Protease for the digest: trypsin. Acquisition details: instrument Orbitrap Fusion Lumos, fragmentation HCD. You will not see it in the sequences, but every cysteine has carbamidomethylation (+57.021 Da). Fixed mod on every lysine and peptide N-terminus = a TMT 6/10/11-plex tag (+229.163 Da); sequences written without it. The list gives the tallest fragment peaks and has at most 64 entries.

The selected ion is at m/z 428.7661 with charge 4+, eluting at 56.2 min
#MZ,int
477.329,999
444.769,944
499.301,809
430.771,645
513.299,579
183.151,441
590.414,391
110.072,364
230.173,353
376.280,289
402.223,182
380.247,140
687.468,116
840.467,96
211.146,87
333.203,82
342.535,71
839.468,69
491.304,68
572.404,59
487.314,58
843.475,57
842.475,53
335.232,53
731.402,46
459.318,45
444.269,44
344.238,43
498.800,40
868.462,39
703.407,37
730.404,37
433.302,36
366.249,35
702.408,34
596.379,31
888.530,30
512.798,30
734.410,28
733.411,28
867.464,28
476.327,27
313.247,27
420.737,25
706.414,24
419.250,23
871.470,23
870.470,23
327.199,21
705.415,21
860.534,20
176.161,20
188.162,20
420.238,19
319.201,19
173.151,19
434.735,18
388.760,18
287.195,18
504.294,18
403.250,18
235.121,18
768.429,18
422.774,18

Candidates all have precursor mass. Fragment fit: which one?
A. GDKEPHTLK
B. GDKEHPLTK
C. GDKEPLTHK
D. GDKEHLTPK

B

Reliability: 0.99
Assignments: 477.329 = y2; 444.769 = b4²⁺; 513.299 = b5²⁺; 183.151 = internal PL-CO; 590.414 = y3; 110.072 = immonium H; 230.173 = tag ion; 376.280 = y1; 402.223 = b2; 380.247 = b3²⁺; 687.468 = y4; 211.146 = internal PL; 342.535 = b5³⁺; 572.404 = y3-H2O; 487.314 = internal KE; 335.232 = y4-H2O²⁺; 459.318 = y2-H2O; 344.238 = y4²⁺; 888.530 = b4; 860.534 = a4; 287.195 = b1; 504.294 = b5-H2O²⁺; 235.121 = internal HP